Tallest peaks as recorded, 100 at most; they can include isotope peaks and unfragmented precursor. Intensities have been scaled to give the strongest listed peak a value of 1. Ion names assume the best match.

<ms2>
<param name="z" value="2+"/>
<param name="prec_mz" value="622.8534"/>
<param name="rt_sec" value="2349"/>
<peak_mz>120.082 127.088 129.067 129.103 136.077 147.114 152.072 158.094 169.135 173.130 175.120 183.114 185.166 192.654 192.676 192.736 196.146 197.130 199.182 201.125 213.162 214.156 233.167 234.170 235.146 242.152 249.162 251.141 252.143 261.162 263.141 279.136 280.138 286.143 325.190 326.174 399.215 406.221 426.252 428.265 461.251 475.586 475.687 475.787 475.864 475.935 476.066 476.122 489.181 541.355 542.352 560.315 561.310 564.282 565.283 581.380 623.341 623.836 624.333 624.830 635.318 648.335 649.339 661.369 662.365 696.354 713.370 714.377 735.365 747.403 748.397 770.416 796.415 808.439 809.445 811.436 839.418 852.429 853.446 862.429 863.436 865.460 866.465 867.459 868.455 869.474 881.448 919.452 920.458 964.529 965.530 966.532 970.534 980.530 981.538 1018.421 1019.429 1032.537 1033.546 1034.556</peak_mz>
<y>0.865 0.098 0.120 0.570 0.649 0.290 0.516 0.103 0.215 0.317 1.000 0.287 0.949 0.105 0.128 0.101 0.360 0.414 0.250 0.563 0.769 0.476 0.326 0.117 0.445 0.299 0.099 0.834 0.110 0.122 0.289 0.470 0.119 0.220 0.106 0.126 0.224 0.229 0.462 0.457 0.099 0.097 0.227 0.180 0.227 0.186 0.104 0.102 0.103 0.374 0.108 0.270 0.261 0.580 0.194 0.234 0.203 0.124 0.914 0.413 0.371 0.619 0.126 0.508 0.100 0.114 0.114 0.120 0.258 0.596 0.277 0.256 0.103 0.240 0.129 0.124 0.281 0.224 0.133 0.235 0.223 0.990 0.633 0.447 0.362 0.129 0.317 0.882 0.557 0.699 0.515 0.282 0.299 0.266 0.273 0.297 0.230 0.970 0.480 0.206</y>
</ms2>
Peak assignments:
ion	m/z
y1-NH3+	158.094
y1+	175.120
a2+	185.166
b2+	213.162
int LGD	286.143
y5+	561.310
y6+	648.335
y6+ 13C	649.339
y7+	747.403
y8+	862.429
y8+ 13C	863.436
y9+	919.452
y9+ 13C	920.458
b10-H2O+	981.538
y10+	1032.537
y10+ 13C	1033.546
y10+ 13C2	1034.556
Peptide call: VLLGDVSTE[Methyl]AAR
Certainty: high, 85%
Not ruled out: anything else - very low, 15%
Monoisotopic mass: 1243.6772 Da | Matched intensity: 26% | Cleavages seen: 7 of 11 | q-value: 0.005 | Protein: Structure-specific endonuclease subunit SLX4 (SLX4, Q8IY92) | Protein positions: 738-749 | Taxon: Homo sapiens | Observed mass: 1243.692 Da

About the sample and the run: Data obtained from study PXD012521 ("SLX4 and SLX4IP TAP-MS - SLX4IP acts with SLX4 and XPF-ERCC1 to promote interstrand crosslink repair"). Species of origin: Homo sapiens. Sample conditions: strain: HEK293T; material: cells; treatment: mitomycin C; dose: 100 ng/ml; time: 24 h; extract: tandem affinity purification (streptavidin and S-protein beads). The protein sample was treated with trypsin for digestion. For these measurements the instrument was Q Exactive and fragmentation was done by HCD.